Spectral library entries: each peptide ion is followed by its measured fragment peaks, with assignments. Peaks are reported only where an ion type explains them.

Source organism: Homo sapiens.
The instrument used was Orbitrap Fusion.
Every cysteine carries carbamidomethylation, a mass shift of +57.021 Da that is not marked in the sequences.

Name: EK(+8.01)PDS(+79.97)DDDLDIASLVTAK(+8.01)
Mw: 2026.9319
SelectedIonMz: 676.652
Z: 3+
mzs: [137.117, 155.127, 173.129, 201.125, 226.165, 229.120, 248.150, 254.153, 272.162, 327.215, 426.286, 454.269, 539.369, 626.403, 679.429, 697.442, 725.171, 810.529, 892.343, 925.553, 972.315, 990.330, 1120.461, 1200.437, 1218.453]
intensities: [26.0, 6.2, 5.0, 23.1, 6.6, 14.4, 27.3, 8.5, 5.0, 39.9, 17.2, 6.2, 9.6, 63.1, 8.5, 100.0, 13.5, 28.6, 10.4, 26.8, 26.6, 20.6, 14.5, 24.9, 18.2]
ion: ["y1-H2O", "y1", "internal-SL-CO", "internal-SL", "y2", "internal-DL", "b2-H2O", "internal-IAS-H2O", "internal-IAS", "y3", "y4", "y9-H2O++", "y5", "y6", "y7-H2O", "y7", "internal-PDS(+79.97)DDD", "y8", "b8-H3PO4", "y9", "b8-H2O", "b8", "b10-H3PO4", "b10-H2O", "b10"]
Match confidence: secure

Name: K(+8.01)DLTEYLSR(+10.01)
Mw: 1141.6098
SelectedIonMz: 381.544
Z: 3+
mzs: [136.075, 173.130, 185.127, 201.125, 229.118, 234.136, 252.144, 272.160, 347.215, 365.228, 367.229, 385.245, 448.267, 466.275, 548.310, 595.322, 659.344, 677.346]
intensities: [100.0, 9.3, 32.5, 12.6, 2.5, 2.4, 11.8, 62.2, 6.0, 9.3, 9.5, 60.5, 13.5, 2.8, 30.8, 5.9, 5.3, 4.2]
ion: ["Y immonium", "internal-LS-CO", "y1", "internal-LS", "internal-DL", "b2-H2O", "b2", "y2", "b3-H2O", "b3", "y3-H2O", "y3", "b4-H2O", "b4", "y4", "b5", "y5-H2O", "y5"]
Match confidence: secure